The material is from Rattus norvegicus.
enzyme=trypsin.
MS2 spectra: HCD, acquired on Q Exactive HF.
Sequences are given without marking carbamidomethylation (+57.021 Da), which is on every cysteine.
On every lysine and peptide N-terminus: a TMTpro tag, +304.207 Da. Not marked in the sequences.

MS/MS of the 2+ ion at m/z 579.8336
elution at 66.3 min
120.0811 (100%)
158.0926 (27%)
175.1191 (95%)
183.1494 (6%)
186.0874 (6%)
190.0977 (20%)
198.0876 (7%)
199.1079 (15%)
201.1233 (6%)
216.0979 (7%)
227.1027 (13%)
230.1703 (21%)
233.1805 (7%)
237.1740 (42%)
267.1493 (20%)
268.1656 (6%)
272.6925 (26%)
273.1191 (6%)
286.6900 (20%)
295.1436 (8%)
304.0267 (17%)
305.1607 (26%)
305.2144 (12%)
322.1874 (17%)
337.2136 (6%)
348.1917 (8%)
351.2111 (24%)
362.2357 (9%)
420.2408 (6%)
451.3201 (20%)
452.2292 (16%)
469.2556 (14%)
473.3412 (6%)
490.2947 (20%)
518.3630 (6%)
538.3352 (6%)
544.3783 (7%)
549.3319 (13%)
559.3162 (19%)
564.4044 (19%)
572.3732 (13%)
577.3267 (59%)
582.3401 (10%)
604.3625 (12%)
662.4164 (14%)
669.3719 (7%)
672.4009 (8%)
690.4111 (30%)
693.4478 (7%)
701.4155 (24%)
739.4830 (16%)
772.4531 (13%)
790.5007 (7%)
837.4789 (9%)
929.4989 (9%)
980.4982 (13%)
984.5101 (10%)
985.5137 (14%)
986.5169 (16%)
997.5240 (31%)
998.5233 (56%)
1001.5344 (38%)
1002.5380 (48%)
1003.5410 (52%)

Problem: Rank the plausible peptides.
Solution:
1) GQSLFFR: near certain, 99%

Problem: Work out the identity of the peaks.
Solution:
| m/z | ion |
|---|---|
| 175.1191 | y1+ |
| 322.1874 | y2+ |
| 469.2556 | y3+ |
| 582.3401 | y4+ |
| 669.3719 | y5+ |
| 362.2357 | b1+ |
| 490.2947 | b2+ |
| 577.3267 | b3+ |
| 690.4111 | b4+ |
| 837.4789 | b5+ |
| 158.0926 | y1-NH3+ |
| 305.1607 | y2-NH3+ |
| 452.2292 | y3-NH3+ |
| 559.3162 | b3-H2O+ |
| 672.4009 | b4-H2O+ |
| 549.3319 | a3+ |
| 662.4164 | a4+ |
| 348.1917 | internal-SLF |
| 120.0811 | imm F |
| 305.2144 | whole tag |

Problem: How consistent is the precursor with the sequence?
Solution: The m/z calculates to 579.8332, so the error is +0.7 ppm.

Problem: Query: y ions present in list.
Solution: y1, y2, y3, y4 and y5.